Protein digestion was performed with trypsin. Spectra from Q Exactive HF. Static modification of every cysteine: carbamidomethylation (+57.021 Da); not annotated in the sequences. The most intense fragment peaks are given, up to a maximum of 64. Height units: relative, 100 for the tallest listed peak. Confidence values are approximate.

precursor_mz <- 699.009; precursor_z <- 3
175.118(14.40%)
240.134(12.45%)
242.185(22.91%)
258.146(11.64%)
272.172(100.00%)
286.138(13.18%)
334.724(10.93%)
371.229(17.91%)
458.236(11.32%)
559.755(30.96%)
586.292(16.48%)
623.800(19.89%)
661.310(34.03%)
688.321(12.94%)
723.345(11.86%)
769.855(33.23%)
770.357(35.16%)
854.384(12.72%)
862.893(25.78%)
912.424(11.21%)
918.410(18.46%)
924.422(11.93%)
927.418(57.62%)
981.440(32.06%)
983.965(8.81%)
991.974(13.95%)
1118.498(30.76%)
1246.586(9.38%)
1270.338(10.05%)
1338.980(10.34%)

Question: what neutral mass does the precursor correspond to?
2094.005 Da, which is the difference m/z − 1.00728 multiplied by 3.

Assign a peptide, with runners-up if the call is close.
* IKEWYEKHGNSHQGEPR | 0.99

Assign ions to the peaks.
175.118 y1; 272.172 y2; 458.236 y4; 586.292 y5; 723.345 y6; 924.422 y8; 981.440 y9; 1118.498 y10; 559.755 y10^2; 1246.586 y11; 623.800 y11^2; 688.321 y12^2; 769.855 y13^2; 862.893 y14^2; 927.418 y15^2; 661.310 y16^3; 242.185 b2; 371.229 b3; 912.424 b15^2; 854.384 y14-NH3^2; 918.410 y15-H2O^2; 770.357 y13^2 13C